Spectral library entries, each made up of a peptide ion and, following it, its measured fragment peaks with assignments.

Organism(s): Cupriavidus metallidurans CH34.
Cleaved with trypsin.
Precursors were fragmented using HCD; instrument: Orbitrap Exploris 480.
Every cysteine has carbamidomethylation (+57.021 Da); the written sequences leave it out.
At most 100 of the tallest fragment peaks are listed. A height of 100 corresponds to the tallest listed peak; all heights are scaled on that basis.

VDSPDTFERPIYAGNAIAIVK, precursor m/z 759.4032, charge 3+
157.0969 <20> (internal SP-CO)
157.1336 <5> (internal AI-CO)
169.0970 <24>
175.0714 <4> (internal DS-CO)
183.1495 <5> (internal PI-CO)
185.0918 <19> (internal SP)
185.1270 <8> (internal AI)
187.1077 <48> (a2)
203.0661 <9> (internal DS)
211.1452 <4> (internal PI)
213.0871 <28> (internal PD)
215.1023 <100> (b2)
221.1290 <3>
228.1700 <7> (y2-H2O)
243.1083 <8> (internal AGN)
246.1811 <53> (y2)
282.1085 <14> (internal DSP-H2O)
284.1235 <5> (b3-H2O)
296.1237 <4> (internal PDT-H2O)
300.1187 <11> (internal DSP)
302.1342 <19> (b3)
314.1376 <11> (internal PDT)
353.1814 <5>
359.2647 <19> (y3)
401.1679 <4> (internal SPDT)
427.2294 <5>
430.3025 <27> (y4)
464.7496 <5>
478.7476 <4>
498.2664 <4>
543.3868 <7> (y5)
546.2818 <3>
560.2780 <12>
610.8070 <10>
611.2997 <6>
614.4260 <6> (y6)
624.3044 <5>
653.0240 <5>
659.0242 <9> (y18+++)
667.3385 <5>
667.8247 <5>
668.3220 <16>
672.8231 <4>
681.3299 <22>
682.3424 <5>
693.4172 <6> (y13++)
693.9328 <6>
702.8535 <11>
707.8396 <7>
708.3321 <7>
716.8467 <41>
724.8459 <10>
728.4677 <4> (y7)
746.3516 <8> (b13++)
751.3701 <8>
751.8608 <7>
773.3907 <9>
785.4896 <18> (y8)
794.8925 <4>
800.4029 <6>
808.8986 <12>
817.8836 <11>
831.4703 <19> (y15++)
856.5323 <15> (y9)
859.4292 <4>
881.9971 <35> (y16++)
930.9999 <4> (y17-NH3++)
931.4881 <4>
939.5089 <34> (y17++)
956.4786 <9>
988.0358 <27> (y18++)
1019.5964 <8> (y10)
1022.5060 <4>
1031.5549 <16> (y19++)
1043.5226 <6>
1080.5458 <5> (y20-NH3++)
1089.0731 <13> (y20++)
1119.5577 <10>
1158.5659 <4>
1190.5828 <4>
1191.5809 <4>
1206.5479 <3>
1220.6018 <6>
1229.7201 <6> (y12)
1277.6158 <3>
1303.6614 <5>
1335.6248 <9>
1404.7272 <7>
1405.7065 <4>
1432.6818 <6>
1433.6658 <6>
1517.7863 <6>
1519.7413 <10>
1604.8330 <4>
1616.8042 <8>
1632.8312 <5>
1634.7855 <4>
1703.8667 <6>
1730.8824 <4>
1818.8875 <4>
Estimated probability: 99%

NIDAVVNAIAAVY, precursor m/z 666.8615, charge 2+
143.1180 <26> (internal AV-CO)
147.1129 <10>
159.0762 <9>
159.0912 <14>
165.0549 <19>
171.1133 <17> (internal AV)
173.1279 <10>
175.1187 <17>
182.0803 <38> (y1)
183.1136 <14>
183.1487 <17>
186.0876 <16> (internal NA)
197.1274 <9>
199.1432 <7> (internal VV)
199.1803 <18>
200.1395 <100> (a2)
213.0865 <9>
227.1764 <18>
228.1346 <37> (b2)
256.1652 <10> (internal AIA)
257.1237 <9>
281.1501 <14> (y2)
285.1555 <15> (internal VNA)
286.1391 <13> (internal DAV)
299.1746 <8>
311.1703 <7>
327.2030 <9> (internal AIAA)
343.1601 <16> (b3)
384.2262 <9> (internal AVVN)
385.2105 <7> (internal DAVV)
399.2120 <21>
414.1973 <17> (b4)
425.2098 <7>
445.2759 <9>
455.7587 <15>
496.2502 <9>
513.2708 <21> (b5)
516.3154 <12>
570.2964 <9>
612.3464 <7> (b6)
726.3746 <18> (b7)
743.4350 <8>
754.4105 <9>
780.3867 <20> (b8-NH3)
797.4092 <63> (b8)
840.4944 <8>
845.5078 <14>
893.4633 <8> (b9-NH3)
924.4114 <17>
945.4468 <9>
992.5702 <13>
1007.5546 <9>
1010.4852 <9>
1037.4934 <8>
Estimated probability: 99%

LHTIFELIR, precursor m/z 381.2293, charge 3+
120.0716 <1>
120.0806 <100> (imm F)
130.0495 <3>
136.0765 <3>
146.8305 <1>
152.2817 <1>
156.1134 <3>
158.0922 <6> (y1-NH3)
166.0607 <3>
175.1187 <33> (y1)
195.0880 <1>
197.0872 <1>
197.1306 <4>
199.1797 <14> (internal LI-CO)
215.1387 <3> (internal TI)
219.1476 <6>
221.1022 <1> (internal HT-H2O)
223.1549 <3> (a2)
227.1749 <3> (internal LI)
234.1238 <3>
239.1135 <4> (internal HT)
243.1313 <3> (internal EL)
249.1237 <2> (internal FE-CO)
251.1504 <26> (b2)
271.1753 <8> (y2-NH3)
277.1180 <2> (internal FE)
288.2022 <28> (y2)
288.2402 <2>
290.1611 <2>
292.6810 <2>
305.1613 <2>
306.1880 <2>
308.1716 <4>
327.1315 <2>
334.1866 <22> (b3-H2O)
352.1974 <24> (b3)
362.1810 <7>
372.1559 <1>
384.2573 <1> (y3-NH3)
393.2608 <2>
401.2867 <34> (y3)
419.2753 <3>
421.2570 <9>
437.2882 <2> (a4)
447.2692 <10> (b4-H2O)
465.2810 <7> (b4)
481.2513 <2>
512.3193 <15> (y4-H2O)
530.3298 <21> (y4)
536.2828 <20>
584.3481 <2>
585.3677 <1>
594.3373 <1> (b5-H2O)
612.3473 <1> (b5)
649.3612 <7>
677.3995 <3> (y5)
741.3958 <2> (b6)
905.8359 <1>
1036.1310 <1>
Estimated probability: 99%